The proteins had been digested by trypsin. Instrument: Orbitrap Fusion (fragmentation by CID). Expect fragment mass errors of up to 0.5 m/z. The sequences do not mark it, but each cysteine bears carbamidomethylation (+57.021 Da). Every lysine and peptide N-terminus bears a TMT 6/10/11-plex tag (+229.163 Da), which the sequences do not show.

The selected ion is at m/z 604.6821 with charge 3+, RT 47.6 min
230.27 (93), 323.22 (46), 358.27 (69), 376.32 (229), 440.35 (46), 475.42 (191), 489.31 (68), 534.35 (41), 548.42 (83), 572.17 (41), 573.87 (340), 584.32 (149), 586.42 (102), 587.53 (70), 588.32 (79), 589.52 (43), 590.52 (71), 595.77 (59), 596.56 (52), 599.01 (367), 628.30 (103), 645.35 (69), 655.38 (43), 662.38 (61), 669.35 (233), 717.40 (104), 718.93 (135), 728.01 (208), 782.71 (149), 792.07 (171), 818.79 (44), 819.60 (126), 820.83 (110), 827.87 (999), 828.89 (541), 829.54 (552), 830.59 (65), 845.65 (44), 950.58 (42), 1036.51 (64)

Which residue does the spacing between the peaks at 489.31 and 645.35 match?
Measured gap 156.04 versus residue mass 156.10: a match to arginine (R).

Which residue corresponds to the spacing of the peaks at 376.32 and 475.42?
The separation is 99.10, consistent with valine (V) at residue mass 99.07.

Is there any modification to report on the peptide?
Negative.

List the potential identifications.
QMRPGPAQNQVK
Estimated confidence: firm, 99%
Not ruled out: -

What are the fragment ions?
323.22 [b3 2+]; 376.32 [y1]; 475.42 [y2]; 489.31 [b2]; 548.42 [b8 2+]; 584.32 [y9 2+]; 586.42 [y3-NH3]; 599.01 [precursor-H2O 3+]; 628.30 [b3-NH3]; 645.35 [b3]; 662.38 [y10 2+]; 669.35 [b10 2+]; 717.40 [y4]; 718.93 [b11 2+]; 728.01 [y11 2+]; 845.65 [y5]; 950.58 [b7-NH3]

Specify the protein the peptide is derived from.
Vacuolar protein sorting-associated protein 60.1 (PAPYR_13453, A0ABQ8U0C0), residues 52 to 63.

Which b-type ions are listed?
b2, b3, b8, b10 and b11.

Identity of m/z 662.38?
The signal at m/z 662.38 is annotated y10 2+: the last 10 residues (RPGPAQNQVK), charge 2+.